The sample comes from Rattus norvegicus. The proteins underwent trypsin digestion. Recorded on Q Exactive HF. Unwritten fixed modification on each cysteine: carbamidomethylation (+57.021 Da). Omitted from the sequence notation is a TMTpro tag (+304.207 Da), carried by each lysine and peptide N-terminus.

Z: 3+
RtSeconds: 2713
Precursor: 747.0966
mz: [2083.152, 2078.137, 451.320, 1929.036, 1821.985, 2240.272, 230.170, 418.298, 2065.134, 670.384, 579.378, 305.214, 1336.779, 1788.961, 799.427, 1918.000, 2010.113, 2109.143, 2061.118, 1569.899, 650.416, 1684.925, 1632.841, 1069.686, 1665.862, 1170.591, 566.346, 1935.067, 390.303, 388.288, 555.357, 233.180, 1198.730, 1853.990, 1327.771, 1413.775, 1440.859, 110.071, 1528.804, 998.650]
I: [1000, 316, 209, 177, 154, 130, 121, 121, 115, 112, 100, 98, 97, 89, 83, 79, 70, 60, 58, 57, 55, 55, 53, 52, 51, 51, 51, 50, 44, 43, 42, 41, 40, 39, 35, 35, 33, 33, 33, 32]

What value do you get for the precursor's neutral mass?
Mass (neutral) 2238.268 Da, computed as (m/z − 1.00728) × 3.

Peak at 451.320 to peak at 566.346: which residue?
Subtraction gives 115.026, which matches the residue mass of aspartate (D) (115.027).

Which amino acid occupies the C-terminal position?
Lysine, i.e. K.

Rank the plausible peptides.
LHDELEEAKDK (confidence 99%)

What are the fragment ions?
110.071: immonium H, 305.214: tag ion, 390.303: a1, 418.298: b1, 451.320: y1, 555.357: b2, 566.346: y2, 670.384: b3, 799.427: b4, 998.650: y3, 1069.686: y4, 1170.591: b7, 1198.730: y5, 1327.771: y6, 1440.859: y7, 1569.899: y8, 1684.925: y9, 1788.961: b10, 1821.985: y10

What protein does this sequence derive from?
Eukaryotic translation initiation factor 4 gamma, 3 (Eif4g3, A0A8I6A378), residues 1059 to 1069; number of other genes with the same peptide: 1.

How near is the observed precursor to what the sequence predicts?
+0.1 ppm, based on a calculated m/z of 747.0965.

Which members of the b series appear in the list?
b1, b2, b3, b4, b7 and b10.

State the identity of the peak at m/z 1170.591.
Peak m/z 1170.591 -> b7: the first 7 residues (LHDELEE), charge 1+.